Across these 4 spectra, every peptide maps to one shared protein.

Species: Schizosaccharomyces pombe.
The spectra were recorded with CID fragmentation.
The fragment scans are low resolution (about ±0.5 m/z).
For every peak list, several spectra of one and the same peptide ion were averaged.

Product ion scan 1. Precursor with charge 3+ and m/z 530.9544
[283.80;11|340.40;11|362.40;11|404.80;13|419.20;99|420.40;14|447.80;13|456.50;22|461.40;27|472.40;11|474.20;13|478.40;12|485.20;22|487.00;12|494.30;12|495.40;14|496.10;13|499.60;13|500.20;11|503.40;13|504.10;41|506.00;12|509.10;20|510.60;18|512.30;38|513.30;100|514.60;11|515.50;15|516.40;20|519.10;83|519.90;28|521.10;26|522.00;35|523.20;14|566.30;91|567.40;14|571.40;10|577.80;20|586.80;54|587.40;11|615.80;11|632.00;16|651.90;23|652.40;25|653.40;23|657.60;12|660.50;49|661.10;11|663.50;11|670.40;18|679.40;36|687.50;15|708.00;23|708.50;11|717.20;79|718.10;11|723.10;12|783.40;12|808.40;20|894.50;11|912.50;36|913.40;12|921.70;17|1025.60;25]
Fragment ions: {"y4": 419.20, "y5 +F": 566.30, "y5²⁺": 283.80, "y6 +I": 679.40, "y6²⁺": 340.40, "y7 +E": 808.40, "y8²⁺ +L": 461.40, "y12²⁺": 632.00, "y13²⁺ +G": 660.50, "y14²⁺ +L": 717.20, "b6": 500.20, "b8 +AV": 670.40, "b9 +L": 783.40, "b10 +E": 912.50, "b11 +I": 1025.60, "b11²⁺": 513.30, "b12²⁺ +F": 586.80, "b15²⁺ +GQS": 723.10, "b10-H2O": 894.50, "y4 13C": 420.40, "y5 13C": 567.40, "b10 13C": 913.40}
Suggested sequence: GTLGGNAVLEIFGQSK
Confidence: high, 99%
Next best: none in contention

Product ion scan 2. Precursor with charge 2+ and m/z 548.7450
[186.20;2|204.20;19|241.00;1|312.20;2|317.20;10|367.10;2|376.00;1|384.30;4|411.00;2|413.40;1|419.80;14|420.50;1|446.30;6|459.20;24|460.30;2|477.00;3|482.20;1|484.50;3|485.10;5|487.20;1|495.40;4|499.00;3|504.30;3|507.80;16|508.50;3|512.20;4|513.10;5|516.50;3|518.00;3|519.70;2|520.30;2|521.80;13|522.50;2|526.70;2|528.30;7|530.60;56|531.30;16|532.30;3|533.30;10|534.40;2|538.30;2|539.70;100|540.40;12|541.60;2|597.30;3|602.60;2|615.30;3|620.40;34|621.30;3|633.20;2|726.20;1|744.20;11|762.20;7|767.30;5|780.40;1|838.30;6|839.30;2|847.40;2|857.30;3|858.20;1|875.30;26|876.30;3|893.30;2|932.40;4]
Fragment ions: {"y2 +GK": 204.20, "y3 +I": 317.20, "y4 +E": 446.30, "y5 +S": 533.30, "y6 +S": 620.40, "y7 +M[Oxidation]": 767.30, "y7²⁺": 384.30, "y8 +A": 838.30, "y8²⁺": 419.80, "b8": 893.30, "y2-H2O": 186.20, "b3-H2O": 312.20, "b4-H2O": 459.20, "b6-H2O": 633.20, "b7-H2O": 762.20, "b8-H2O": 875.30, "b9-H2O": 932.40, "p-H2O²⁺": 539.70, "b4-H2O 13C": 460.30, "y5 13C": 534.40, "y6 13C": 621.30, "y8 13C": 839.30, "b8-H2O 13C": 876.30}
Suggested sequence: EEAM[Oxidation]SSEIGK
Confidence: high, 99%
Next best: none in contention

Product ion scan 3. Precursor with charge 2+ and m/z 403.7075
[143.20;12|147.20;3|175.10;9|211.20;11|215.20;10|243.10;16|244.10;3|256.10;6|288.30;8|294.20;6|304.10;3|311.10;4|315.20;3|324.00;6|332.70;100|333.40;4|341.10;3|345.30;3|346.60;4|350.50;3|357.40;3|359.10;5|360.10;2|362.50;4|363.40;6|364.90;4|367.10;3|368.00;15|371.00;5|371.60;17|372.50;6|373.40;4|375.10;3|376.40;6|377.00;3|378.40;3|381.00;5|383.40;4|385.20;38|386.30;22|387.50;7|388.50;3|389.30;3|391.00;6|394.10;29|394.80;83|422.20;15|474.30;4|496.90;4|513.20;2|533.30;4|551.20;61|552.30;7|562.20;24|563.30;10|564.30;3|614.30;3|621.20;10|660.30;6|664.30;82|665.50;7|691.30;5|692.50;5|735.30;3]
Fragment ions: {"y1 +K": 147.20, "y2 +M[Oxidation]": 294.20, "y3 +Q": 422.20, "y4 +E": 551.20, "y5 +L": 664.30, "y5²⁺": 332.70, "y6 +A": 735.30, "b2 +AA": 143.20, "b3 +L": 256.10, "b4 +E": 385.20, "b5 +Q": 513.20, "b6 +M[Oxidation]": 660.30, "y4-H2O": 533.30, "b4-H2O": 367.10, "p-H2O²⁺": 394.80, "y4 13C": 552.30}
Suggested sequence: AALEQM[Oxidation]K
Confidence: high, 99%
Next best: none in contention

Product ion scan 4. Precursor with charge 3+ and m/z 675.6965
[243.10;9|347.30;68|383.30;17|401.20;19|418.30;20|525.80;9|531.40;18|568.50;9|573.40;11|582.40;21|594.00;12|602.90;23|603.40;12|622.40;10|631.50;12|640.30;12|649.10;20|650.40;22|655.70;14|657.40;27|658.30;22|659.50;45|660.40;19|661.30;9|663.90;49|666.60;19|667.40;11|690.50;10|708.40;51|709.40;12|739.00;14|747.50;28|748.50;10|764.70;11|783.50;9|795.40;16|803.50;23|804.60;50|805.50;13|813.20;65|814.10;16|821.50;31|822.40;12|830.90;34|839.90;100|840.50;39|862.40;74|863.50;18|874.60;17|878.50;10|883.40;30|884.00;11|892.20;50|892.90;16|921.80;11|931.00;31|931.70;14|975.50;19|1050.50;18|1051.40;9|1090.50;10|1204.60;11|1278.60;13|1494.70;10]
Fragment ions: {"y3 +SLK": 347.30, "y4 +A": 418.30, "y5 +I": 531.40, "y6 +E": 660.40, "y7 +S": 747.50, "y8 +D": 862.40, "y9 +I": 975.50, "y10 +D": 1090.50, "y11 +N": 1204.60, "y11²⁺": 602.90, "y12²⁺ +I": 659.50, "y14²⁺ +PI": 764.70, "y15²⁺ +P": 813.20, "y17²⁺ +SA": 892.20, "b2 +IE": 243.10, "b4 +SA": 401.20, "b7 +PPI": 708.40, "b8 +I": 821.50, "b10 +ND": 1050.50, "b10²⁺": 525.80, "b11²⁺ +I": 582.40, "b12 +D": 1278.60, "b12²⁺": 640.30, "b14 +SE": 1494.70, "b15²⁺ +I": 804.60, "b16²⁺ +A": 839.90, "y11-H2O²⁺": 594.00, "y12-H2O²⁺": 650.40, "b4-H2O": 383.30, "b8-H2O": 803.50, "b11-H2O²⁺": 573.40, "b14-H2O²⁺": 739.00, "b15-H2O²⁺": 795.40, "b16-H2O²⁺": 830.90, "b17-H2O²⁺": 874.60, "b18-H2O²⁺": 931.00, "y6 13C": 661.30, "b7 13C": 709.40, "y7 13C": 748.50, "b8 13C": 822.40, "y8 13C": 863.50, "b10 13C": 1051.40}
Suggested sequence: IESAPPIINDIDSEIASLK
Confidence: high, 99%
Next best: none in contention

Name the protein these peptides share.
Actin cytoskeleton-regulatory complex protein pan1 (pan1, Q10172).